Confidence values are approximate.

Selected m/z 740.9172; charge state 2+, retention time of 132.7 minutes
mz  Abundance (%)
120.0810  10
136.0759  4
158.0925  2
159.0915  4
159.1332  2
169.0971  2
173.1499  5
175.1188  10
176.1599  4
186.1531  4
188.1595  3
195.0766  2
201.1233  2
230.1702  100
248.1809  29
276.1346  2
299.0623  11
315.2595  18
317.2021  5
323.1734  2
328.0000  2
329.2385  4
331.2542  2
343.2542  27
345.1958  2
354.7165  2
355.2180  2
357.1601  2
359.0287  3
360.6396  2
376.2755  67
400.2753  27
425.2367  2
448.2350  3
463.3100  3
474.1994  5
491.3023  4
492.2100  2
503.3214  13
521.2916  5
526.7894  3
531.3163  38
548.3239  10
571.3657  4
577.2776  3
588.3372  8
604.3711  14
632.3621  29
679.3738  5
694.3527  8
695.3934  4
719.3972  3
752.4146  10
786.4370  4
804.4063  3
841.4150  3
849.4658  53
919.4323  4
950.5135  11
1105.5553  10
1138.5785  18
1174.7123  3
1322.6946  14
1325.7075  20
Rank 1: [TMT6plex]-LGMTPGFGDK[TMT6plex] - 0.99
Chemical formula: C61[13C]8H111N13[15N]2O18S
Precursor mass error: +2.5 ppm
Matched intensity: 70%
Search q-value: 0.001
Protein: Glutamate dehydrogenase 1, mitochondrial (GLUD1, P00367)
Position in protein: 293-302
Measured neutral mass: 1479.820 Da
Specificity: one end was not made by the enzyme
Fragment ions: immonium F 120.0810; cleaved tag 230.1702; a(1) 315.2595; b(1) 343.2542; y(1) 376.2755; b(2) 400.2753; y(6)++ 425.2367; int(PGFGD) 474.1994; y(2) 491.3023; a(3) 503.3214; b(3) 531.3163; y(3) 548.3239; a(4) 604.3711; b(4) 632.3621; y(4) 695.3934; y(5) 752.4146; b(6) 786.4370; y(6) 849.4658; y(7) 950.5135; b(9) 1105.5553; y(9) 1138.5785

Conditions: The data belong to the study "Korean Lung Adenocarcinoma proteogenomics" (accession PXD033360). The sample under study is from Homo sapiens. Sample details: material: lung tissue; clinical group: never-smoker lung adenocarcinoma without EGFR or ALK alteration; extract: tryptic peptides, high-pH reversed-phase fraction, global proteome; fraction: 12. Proteolysis: trypsin. Spectra from Q Exactive, fragmentation method HCD.